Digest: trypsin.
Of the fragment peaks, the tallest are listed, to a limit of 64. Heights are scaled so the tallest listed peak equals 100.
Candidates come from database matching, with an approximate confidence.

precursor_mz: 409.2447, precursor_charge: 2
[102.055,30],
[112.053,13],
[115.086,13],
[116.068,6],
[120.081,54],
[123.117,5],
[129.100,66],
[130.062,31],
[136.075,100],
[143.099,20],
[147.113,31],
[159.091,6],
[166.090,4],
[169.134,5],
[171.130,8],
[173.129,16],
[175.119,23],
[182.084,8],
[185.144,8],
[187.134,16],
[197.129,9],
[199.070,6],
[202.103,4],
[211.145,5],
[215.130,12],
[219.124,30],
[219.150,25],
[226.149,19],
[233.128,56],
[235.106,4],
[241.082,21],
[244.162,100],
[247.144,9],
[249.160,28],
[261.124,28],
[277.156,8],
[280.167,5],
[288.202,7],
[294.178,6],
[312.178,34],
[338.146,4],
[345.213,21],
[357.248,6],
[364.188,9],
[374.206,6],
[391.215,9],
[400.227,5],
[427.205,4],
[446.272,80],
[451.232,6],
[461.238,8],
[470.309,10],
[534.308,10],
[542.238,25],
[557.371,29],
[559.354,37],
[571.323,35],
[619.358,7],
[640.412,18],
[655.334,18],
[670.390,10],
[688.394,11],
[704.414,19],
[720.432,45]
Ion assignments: 147.113 is y1 | 244.162 is y2 | 357.248 is y3 | 557.371 is y5 | 720.432 is y6 | 261.124 is b2 | 374.206 is b3 | 461.238 is b4 | 129.100 is y1-H2O | 233.128 is a2 | 364.188 is int YIS | 136.075 is imm(Y)
Best match: PYISLPK
P(correct): 0.70
Precursor neutral mass: 816.475 Da